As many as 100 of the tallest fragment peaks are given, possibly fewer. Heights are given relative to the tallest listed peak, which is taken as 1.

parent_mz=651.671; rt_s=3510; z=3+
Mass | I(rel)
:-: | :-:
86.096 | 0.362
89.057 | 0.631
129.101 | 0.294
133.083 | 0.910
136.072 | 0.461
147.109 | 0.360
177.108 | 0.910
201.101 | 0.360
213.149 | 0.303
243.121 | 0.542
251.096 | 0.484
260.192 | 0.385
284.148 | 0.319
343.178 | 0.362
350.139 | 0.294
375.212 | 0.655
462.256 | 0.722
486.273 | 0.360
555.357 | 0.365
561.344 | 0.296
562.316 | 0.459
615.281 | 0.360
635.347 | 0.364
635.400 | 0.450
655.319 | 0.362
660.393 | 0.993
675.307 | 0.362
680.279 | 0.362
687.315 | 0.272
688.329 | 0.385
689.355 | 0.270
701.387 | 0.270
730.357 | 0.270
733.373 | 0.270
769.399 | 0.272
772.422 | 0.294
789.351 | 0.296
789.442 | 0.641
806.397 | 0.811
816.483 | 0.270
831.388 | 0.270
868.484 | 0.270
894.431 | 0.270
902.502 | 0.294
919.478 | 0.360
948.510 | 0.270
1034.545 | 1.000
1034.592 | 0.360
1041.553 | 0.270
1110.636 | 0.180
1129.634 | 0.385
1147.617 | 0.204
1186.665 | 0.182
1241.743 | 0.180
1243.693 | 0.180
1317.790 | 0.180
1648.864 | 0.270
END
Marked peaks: y2 at 260.19; y4 at 462.26; y6 at 660.39; y7 at 789.44; y10 at 1034.55; y11 at 1147.62; b7 at 806.40; b8 at 919.48; y1-H2O at 129.10; y7-NH3 at 772.42; y12-NH3 at 1243.69; b6-H2O at 675.31; imm. L/I at 86.10
Suggested sequence: YDELTALLSSAEVVSDIK
Certainty: 90%
Modifications: none
Molecular formula: C86H141N19O32
Matched intensity: 29%
Cleavages seen: 6 of 17

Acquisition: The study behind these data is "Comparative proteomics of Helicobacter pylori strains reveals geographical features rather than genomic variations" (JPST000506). Recorded for this sample: organism: Helicobacter pylori. enzyme=trypsin.